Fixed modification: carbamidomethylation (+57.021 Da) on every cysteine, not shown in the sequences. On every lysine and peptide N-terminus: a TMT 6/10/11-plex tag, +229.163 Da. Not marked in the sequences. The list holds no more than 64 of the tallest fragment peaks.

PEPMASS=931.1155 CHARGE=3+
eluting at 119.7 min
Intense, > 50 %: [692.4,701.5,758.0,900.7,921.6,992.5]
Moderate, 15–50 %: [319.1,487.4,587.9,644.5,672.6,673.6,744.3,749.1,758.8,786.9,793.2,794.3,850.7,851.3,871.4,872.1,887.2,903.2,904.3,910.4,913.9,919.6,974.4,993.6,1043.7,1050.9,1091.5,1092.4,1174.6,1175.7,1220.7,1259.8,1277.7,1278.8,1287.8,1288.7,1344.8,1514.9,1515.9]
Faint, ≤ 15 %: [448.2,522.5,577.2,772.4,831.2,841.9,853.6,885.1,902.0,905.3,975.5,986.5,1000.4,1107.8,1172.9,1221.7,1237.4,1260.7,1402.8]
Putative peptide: EQPSTVDGMLGGIGEVAQTDEEGSR 99%
Modifications: only the fixed ones | Calculated monoisotopic mass: 2790.3181 Da | Precursor error: +2.4 ppm | Intensity explained: 74% | Bonds covered: 19 of 24
Fragment annotation:
mz,ion
319.1,y3
448.2,y4
487.4,b2
577.2,y5
692.4,y6
701.5,b12^2+
749.1,b13-18^2+
758.0,b13^2+
772.4,b5
786.9,b14^2+
793.2,y7
794.3,y7 iso1
851.3,b15^2+
853.6,b6-18
871.4,b6
900.7,b16^2+
921.6,y8
974.4,y9-18
986.5,b7
992.5,y9
993.6,y9 iso1
1000.4,b18^2+
1043.7,b8
1050.9,b19^2+
1091.5,y10
1092.4,y10 iso1
1172.9,b21^2+
1174.6,b9
1175.7,b9 iso1
1220.7,y11
1221.7,y11 iso1
1237.4,b22^2+
1259.8,a10 or y12-18
1277.7,y12
1278.8,y12 iso1
1287.8,b10
1288.7,b10 iso1
1344.8,b11
1514.9,b13
1515.9,b13 iso1

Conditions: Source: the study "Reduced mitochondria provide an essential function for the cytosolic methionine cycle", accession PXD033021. Taxonomy: Paratrimastix pyriformis. Conditions of this sample: material: cells; tmt channels: differential centrifugation subcellular fractions (LOPIT). Protein digestion was performed with trypsin. Instrument: Orbitrap Fusion (fragmentation by CID). Low-resolution MS/MS; allow 0.5 m/z on fragment masses.